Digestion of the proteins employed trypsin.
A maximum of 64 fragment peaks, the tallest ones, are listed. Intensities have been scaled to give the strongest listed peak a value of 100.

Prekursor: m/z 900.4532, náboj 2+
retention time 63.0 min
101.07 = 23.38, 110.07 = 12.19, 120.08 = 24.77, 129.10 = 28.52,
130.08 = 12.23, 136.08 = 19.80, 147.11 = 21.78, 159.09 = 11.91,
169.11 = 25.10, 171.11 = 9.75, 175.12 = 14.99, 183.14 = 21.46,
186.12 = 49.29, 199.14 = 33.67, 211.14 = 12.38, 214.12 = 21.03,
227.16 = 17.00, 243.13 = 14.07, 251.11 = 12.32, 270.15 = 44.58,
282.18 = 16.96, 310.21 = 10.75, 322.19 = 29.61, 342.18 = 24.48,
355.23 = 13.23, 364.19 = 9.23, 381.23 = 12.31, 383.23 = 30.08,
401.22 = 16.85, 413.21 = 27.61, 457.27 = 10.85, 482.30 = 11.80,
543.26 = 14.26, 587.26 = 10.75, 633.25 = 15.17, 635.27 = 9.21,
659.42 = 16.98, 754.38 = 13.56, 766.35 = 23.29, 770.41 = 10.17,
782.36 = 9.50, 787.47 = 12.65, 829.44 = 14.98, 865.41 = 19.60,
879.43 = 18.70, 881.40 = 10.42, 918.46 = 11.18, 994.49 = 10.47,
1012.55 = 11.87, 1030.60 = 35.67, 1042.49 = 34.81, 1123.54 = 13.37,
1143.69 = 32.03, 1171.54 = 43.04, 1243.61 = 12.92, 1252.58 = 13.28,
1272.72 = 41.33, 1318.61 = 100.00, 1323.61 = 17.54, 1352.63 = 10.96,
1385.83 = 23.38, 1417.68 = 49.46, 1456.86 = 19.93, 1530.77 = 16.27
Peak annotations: 175.12 = y1 +R; 322.19 = y2 +F; 766.35 = y6; 879.43 = y7 +I; 1042.49 = y8 +Y; 1171.54 = y9 +E; 1318.61 = y10 +F; 1417.68 = y11 +V; 1530.77 = y12 +L; 270.15 = b3 +TPA; 383.23 = b4 +L; 482.30 = b5 +V; 635.27 = y5-NH3; 171.11 = a2; 355.23 = a4; 342.18 = internal INN; 120.08 = Imm-F; 136.08 = Imm-Y
Peptide matches:
* TPALVFEYINNTDFR | high, 99%
Modified residues: none; Chemical formula: C83H122N20O25; Calculated mass: 1798.8890 Da; Explained intensity: 39%